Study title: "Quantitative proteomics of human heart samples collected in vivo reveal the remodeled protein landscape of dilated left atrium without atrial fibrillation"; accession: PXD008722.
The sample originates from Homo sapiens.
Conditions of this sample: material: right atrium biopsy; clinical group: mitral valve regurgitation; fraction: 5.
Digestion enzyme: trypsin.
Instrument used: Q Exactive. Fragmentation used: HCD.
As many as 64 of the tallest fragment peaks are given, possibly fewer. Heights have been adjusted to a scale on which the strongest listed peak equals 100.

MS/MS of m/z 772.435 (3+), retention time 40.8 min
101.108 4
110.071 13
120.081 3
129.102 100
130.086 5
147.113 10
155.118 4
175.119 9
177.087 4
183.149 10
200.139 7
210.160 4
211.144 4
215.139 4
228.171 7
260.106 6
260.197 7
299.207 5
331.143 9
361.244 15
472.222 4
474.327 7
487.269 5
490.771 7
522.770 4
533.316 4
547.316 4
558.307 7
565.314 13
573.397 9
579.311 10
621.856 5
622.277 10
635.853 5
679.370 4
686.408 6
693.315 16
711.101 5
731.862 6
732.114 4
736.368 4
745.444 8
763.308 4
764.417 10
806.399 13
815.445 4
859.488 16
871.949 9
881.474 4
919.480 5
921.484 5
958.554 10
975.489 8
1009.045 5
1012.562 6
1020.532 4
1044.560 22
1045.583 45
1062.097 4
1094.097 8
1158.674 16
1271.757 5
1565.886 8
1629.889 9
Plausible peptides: {"KVAGMAKPNM[Oxidation]IISVNGDVITIK": "high, 99%"}
Chemical formula: C101H179N27O30S2 | Intensity explained: 71% | Bonds covered: 17 of 21 | From protein: Fatty acid-binding protein, adipocyte (FABP4, P15090) | Protein positions: 32-53 | Measured neutral mass: 2314.283 Da | Residues the ladder does not order: G4-M5, P8-M10, G16-D17
Peak assignments: y1 (147.113) | y2 (260.197) | y3 (361.244) | y4 (474.327) | y5 (573.397) | y7 (745.444) | y8 (859.488) | y9 (958.554) | y10 (1045.583) | y11 (1158.674) | y12 (1271.757) | y15 (1629.889) | y15^2 (815.445) | y19^2 (1009.045) | y20^2 (1044.560) | y21^2 (1094.097) | b2 (228.171) | b3 (299.207) | b5 (487.269) | b6 (558.307) | b10^2 (522.770) | b11^2 (579.311) | b12^2 (635.853) | b13^2 (679.370) | b17^2 (871.949) | b18^2 (921.484) | y1-H2O (129.102) | y1-NH3 (130.086) | y15-CH4SO (1565.886) | y20-CH4SO^2 (1012.562) | y21-CH4SO^2 (1062.097) | b2-H2O (210.160) | b2-NH3 (211.144) | a1 (101.108) | internal AK (200.139) | internal IT (215.139) | internal AGM (260.106) | internal AGMA (331.143) | internal PNM[Oxidation]I (472.222)